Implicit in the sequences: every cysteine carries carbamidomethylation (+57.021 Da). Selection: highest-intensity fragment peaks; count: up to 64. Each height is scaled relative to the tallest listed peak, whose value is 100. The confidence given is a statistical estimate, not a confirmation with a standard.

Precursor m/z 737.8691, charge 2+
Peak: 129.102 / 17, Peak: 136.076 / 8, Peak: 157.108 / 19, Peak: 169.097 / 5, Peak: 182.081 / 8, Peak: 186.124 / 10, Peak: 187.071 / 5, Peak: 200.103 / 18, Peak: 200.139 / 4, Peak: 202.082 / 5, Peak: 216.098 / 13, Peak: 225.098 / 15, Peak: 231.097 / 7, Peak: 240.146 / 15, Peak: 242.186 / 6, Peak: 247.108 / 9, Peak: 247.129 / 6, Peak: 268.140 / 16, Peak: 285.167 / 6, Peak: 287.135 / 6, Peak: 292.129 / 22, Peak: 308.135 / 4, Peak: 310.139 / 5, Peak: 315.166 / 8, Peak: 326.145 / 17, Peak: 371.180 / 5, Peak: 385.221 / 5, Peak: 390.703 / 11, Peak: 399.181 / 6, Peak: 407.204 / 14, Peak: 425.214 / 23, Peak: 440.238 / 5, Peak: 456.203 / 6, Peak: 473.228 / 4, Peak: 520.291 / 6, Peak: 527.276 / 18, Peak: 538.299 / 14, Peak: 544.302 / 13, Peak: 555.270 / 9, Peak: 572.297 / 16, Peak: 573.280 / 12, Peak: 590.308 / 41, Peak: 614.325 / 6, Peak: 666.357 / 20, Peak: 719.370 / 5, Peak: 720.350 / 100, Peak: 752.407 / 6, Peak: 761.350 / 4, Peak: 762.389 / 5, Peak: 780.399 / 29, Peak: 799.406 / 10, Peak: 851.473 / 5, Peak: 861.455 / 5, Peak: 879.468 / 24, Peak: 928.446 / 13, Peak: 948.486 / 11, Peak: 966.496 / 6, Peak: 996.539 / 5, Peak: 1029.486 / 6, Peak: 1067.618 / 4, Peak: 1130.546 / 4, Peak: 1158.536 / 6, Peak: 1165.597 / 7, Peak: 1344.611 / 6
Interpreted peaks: Y immonium 136.08, y1+ 182.08, b2+ 225.10, internal-SQA 287.14, y2-H2O+ 292.13, b3-H2O+ 308.14, y2+ 310.14, internal-VSQ 315.17, b3+ 326.15, b7++ 390.70, b4-H2O+ 407.20, b4+ 425.21, b8++ 440.24, b5-H2O+ 520.29, b5+ 538.30, b6+ 666.36, a7+ 752.41, b7-H2O+ 762.39, b7+ 780.40, a8+ 851.47, b8-H2O+ 861.46, b8+ 879.47, b9-H2O+ 948.49, b9+ 966.50, b11+ 1165.60
Proposed peptide: SHTVIQNVSQAQY (very high, 99%)
Formula: C63H99N19O22
Calculated monoisotopic mass: 1473.7212 Da
Precursor error: +1.7 ppm
Explained intensity: 38%
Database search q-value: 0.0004
Protein's organism: Caenorhabditis elegans
Measured neutral mass: 1473.724 Da
Residues the ladder does not order: S1-H2, Q10-A11

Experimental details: This one is from Caenorhabditis elegans. The digesting enzyme was chymotrypsin.